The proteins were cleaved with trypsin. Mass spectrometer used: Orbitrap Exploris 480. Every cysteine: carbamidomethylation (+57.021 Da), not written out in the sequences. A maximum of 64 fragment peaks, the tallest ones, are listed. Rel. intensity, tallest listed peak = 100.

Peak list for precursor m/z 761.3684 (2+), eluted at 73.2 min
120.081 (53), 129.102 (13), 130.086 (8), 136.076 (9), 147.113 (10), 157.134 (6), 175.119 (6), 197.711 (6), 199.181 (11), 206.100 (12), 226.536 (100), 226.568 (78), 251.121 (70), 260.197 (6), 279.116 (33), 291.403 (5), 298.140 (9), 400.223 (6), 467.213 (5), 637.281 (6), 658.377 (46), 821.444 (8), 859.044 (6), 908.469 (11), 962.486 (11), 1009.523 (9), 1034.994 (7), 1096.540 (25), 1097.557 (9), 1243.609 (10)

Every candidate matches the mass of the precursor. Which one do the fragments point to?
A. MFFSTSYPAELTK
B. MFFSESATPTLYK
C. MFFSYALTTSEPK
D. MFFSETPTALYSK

MFFSTSYPAELTK, listed as A.

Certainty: firm, 99%
Assignments:
251.12: a2
120.08: imm. F
658.38: y6
279.12: b2
1096.54: y10
129.10: y1-H2O
908.47: y8
1243.61: y11
147.11: y1
1009.52: y9
298.14: internal PAE
136.08: imm. Y
821.44: y7
130.09: y1-NH3